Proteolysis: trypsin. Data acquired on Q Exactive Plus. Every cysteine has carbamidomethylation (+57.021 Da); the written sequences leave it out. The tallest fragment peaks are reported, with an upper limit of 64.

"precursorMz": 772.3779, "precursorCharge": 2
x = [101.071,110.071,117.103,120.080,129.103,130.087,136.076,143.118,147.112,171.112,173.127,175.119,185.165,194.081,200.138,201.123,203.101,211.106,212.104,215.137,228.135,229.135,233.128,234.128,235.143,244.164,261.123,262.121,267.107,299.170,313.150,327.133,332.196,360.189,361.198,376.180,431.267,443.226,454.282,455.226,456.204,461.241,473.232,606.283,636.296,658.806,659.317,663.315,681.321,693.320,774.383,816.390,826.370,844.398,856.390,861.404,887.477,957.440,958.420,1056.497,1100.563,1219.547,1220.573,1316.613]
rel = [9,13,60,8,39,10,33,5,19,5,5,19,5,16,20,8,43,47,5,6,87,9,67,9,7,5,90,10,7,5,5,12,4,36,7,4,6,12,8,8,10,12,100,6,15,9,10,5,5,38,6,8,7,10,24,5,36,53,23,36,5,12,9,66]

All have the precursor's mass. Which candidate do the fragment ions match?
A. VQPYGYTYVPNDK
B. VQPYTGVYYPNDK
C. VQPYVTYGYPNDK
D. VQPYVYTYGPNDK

(C)
In terms of matched b and y ions, the counts are 8 for A, 9 for B, 12 for C and 10 for D.

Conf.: confident
Fragment matches:
ion	m/z
immonium Q	101.071
y1-18	129.103
y1-17	130.087
immonium Y	136.076
y1	147.112
internal-VT-28	173.127
a2	200.138
internal-VT	201.123
b2-17	211.106
internal-PN	212.104
b2	228.135
internal-PY-28	233.128
internal-PY	261.123
internal-PYV	360.189
y3	376.180
y4-18	455.226
y4-17	456.204
internal-PYVT	461.241
y4	473.232
y5	636.296
y11^2+	658.806
internal-PYVTYG	681.321
y6	693.320
y7	856.390
y8	957.440
y9	1056.497
y10	1219.547
y11	1316.613